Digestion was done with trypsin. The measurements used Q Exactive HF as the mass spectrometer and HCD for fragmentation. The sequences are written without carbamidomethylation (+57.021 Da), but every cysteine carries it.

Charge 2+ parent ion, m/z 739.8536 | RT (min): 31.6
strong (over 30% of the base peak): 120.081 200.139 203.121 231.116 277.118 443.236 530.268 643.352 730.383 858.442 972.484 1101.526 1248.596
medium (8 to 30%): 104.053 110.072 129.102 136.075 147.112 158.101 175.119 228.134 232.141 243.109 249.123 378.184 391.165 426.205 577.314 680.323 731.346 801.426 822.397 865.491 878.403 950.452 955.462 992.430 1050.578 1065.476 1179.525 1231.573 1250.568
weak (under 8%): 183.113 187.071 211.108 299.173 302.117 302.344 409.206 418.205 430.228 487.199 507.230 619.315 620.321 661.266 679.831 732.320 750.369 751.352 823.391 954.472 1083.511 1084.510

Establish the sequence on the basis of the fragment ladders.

Precursor m/z 739.8536 at 2+ works out to 1477.693 Da neutral mass.

Beginning at water plus a proton (19.018), read the y ions from the C-terminus:
y1 175.119: +156.101 = R
y2 232.141: +57.022 = G
y? 443.236: +211.095 = a mass that would fit N + P
y? 530.268: +87.032 = S
y? 643.352: +113.084 = L/I
y? 730.383: +87.031 = S
y? 801.426: +71.043 = A
y? 858.442: +57.016 = G
y? 972.484: +114.042 = N
y? 1101.526: +129.042 = E
y? 1248.596: +147.070 = F
Last y ion to whole peptide (MH+): 230.10 = a mass that would fit E + T, or M + V

Start at 1.007 (a proton) and follow the b series from the N-terminus:
b2 231.116: +230.109 = a mass that would fit E + T, or M + V
b3 378.184: +147.068 = F
b4 507.230: +129.046 = E

Reading, N- to C-terminus: [230.109]FENGASLS[211.095]GR (unresolved stretches are given as masses). Mass does not tell L from I, so L stands for either.

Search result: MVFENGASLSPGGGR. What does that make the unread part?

230.109: MV, 230.109 by calculation
211.095: PGG, 211.096 by calculation
The whole peptide comes to 1477.698 Da, against 1477.693 measured.

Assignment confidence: 99%
Peak assignments: imm(M) at 104.053 | imm(F) at 120.081 | y1 at 175.119 | a2 at 203.121 | b2 at 231.116 | y2 at 232.141 | int NGA at 243.109 | int FE-CO at 249.123 | int FE at 277.118 | b3 at 378.184 | y5-NH3 at 426.205 | y5 at 443.236 | b4 at 507.230 | y6 at 530.268 | y7 at 643.352 | b6-NH3 at 661.266 | y8 at 730.383 | p-NH3++ at 731.346 | y9 at 801.426 | y10 at 858.442 | y11-H2O at 954.472 | y11-NH3 at 955.462 | y11 at 972.484 | y12-H2O at 1083.511 | y12-NH3 at 1084.510 | y12 at 1101.526 | y13-NH3 at 1231.573 | y13 at 1248.596